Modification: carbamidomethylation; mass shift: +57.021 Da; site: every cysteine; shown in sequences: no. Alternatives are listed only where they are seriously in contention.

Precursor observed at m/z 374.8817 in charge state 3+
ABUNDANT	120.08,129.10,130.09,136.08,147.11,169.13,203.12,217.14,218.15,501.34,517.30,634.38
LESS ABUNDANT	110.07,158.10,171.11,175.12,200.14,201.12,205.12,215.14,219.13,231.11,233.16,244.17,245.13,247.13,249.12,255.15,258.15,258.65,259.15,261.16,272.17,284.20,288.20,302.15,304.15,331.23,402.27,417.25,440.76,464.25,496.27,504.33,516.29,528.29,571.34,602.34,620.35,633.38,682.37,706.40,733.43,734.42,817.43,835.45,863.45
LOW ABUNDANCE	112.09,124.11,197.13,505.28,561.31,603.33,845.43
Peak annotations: y1+ 147.11 | imm F 120.08 | y1-H2O+ 129.10 | y1-NH3+ 130.09 | imm Y 136.08 | y6+ 733.43 | a2+ 215.14 | y4+ 464.25 | y7++ 440.76 | y8-H2O++ 496.27 | y5+ 620.35 | y8++ 505.28 | y5-NH3+ 603.33 | imm R-NH3 112.09
Putative peptide: IEFLRPGYK (0.99)
Formula: C54H83N13O13 | Mass error: -0.1 ppm | Matched intensity: 33% | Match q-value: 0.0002 | Protein match: Small subunit processome component 20 homolog (Utp20, Q5XG71) | Position in protein: 2764-2772 | Organism: Mus musculus | Precursor neutral mass: 1121.623 Da | Order taken from the database: P6-Y8

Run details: Source species: Mus musculus. The proteins were cleaved with trypsin. Acquired on Orbitrap Exploris 480 with HCD.